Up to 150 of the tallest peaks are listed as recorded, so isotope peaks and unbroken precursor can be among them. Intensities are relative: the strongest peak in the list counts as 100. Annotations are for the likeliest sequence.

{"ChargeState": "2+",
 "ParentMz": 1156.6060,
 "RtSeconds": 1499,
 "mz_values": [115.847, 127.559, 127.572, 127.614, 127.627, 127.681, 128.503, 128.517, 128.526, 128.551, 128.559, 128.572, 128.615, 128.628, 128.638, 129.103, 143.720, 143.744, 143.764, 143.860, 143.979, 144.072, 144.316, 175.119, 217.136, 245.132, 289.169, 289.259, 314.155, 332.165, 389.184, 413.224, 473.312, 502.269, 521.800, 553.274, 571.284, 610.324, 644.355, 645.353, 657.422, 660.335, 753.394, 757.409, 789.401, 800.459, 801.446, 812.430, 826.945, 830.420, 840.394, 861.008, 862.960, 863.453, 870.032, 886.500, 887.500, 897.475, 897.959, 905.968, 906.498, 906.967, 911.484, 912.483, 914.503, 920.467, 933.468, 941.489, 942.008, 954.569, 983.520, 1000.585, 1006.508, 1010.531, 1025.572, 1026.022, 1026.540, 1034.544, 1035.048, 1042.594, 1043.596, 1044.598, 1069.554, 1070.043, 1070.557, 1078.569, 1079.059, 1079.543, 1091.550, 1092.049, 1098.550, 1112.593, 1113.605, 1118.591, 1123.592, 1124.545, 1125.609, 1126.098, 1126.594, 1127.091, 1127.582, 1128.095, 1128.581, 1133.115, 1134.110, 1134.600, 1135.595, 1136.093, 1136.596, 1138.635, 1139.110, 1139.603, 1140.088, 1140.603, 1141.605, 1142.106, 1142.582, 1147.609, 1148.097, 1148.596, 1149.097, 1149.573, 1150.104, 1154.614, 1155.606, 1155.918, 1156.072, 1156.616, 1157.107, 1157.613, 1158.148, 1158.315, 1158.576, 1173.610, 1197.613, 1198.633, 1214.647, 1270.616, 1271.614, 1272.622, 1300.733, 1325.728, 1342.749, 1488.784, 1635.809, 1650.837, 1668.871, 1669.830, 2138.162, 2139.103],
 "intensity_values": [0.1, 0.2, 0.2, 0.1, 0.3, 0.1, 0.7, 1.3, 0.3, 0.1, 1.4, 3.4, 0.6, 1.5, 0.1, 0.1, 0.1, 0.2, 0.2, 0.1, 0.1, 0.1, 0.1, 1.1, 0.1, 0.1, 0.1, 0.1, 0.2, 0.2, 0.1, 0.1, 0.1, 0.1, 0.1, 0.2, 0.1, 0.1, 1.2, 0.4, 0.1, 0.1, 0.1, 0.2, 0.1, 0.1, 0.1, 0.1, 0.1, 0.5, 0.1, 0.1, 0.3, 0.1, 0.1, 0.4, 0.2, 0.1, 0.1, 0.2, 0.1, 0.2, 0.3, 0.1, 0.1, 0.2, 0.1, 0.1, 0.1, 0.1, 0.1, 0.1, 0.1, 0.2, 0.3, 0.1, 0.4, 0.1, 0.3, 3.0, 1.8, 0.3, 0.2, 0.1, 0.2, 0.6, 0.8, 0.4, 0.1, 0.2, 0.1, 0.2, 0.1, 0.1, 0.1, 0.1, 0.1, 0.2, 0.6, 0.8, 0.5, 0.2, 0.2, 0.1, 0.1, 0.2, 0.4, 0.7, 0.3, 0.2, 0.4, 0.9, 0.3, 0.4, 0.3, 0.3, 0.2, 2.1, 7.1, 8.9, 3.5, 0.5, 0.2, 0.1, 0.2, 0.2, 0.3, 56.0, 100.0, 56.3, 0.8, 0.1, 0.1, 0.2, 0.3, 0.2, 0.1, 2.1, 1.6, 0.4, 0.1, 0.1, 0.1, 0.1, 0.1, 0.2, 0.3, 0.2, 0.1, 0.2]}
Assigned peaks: 175.12: y1, 217.14: a2, 245.13: b2, 314.16: b3-H2O, 332.17: b3, 389.18: internal-MSVA, 413.22: b4-H2O, 502.27: b5, 571.28: b6-H2O, 644.36: y5, 645.35: y5 M+1, 660.34: b7, 753.39: y12++, 789.40: b8-H2O, 800.46: y6, 826.95: y13++, 897.48: y7-NH3, 905.97: y15++, 914.50: y7, 941.49: y16++, 1025.57: y8-NH3, 1026.02: y18-NH3++, 1034.54: y18++, 1035.05: y18++ M+1, 1042.59: y8, 1043.60: y8 M+1, 1044.60: y8 M+2, 1069.55: b19++, 1091.55: y19-NH3++, 1092.05: y19-NH3++ M+1, 1098.55: b10, 1139.60: y9-H2O, 1140.60: y9-H2O M+1, 1141.61: y9-H2O M+2, 1147.61: precursor-H2O++, 1148.10: precursor-NH3++, 1148.60: precursor-NH3++ M+1, 1149.10: precursor-NH3++ M+2, 1197.61: y10-NH3, 1214.65: y10, 1270.62: b12, 1271.61: b12 M+1, 1272.62: b12 M+2, 1325.73: y11-NH3, 1342.75: y11, 1488.78: y12-NH3, 1650.84: b15-H2O, 1668.87: b15
Candidates, best first:
1. IMSVASAFYKGDKNRPMLQR (prob. 0.99)
Mods: none | Elemental formula: C101H166N30O28S2 | Theoretical neutral mass: 2311.1929 Da | Precursor error: +2.0 ppm | Explained intensity: 14% | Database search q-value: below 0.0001 | Protein match: Threonine--tRNA ligase (thrS, B2UMJ4) | Position in protein: 158-177 | Species: Akkermansia muciniphila

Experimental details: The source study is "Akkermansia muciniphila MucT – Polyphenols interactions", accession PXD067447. Origin (species): Akkermansia muciniphila ATCC BAA-835. The sample: strain: MucT (ATCC BAA-835); material: cells; medium: basal medium; treatment: vehicle control; time: 12 h. Peptides were generated by digestion with trypsin. Instrument: Orbitrap Exploris 480; fragmentation: HCD.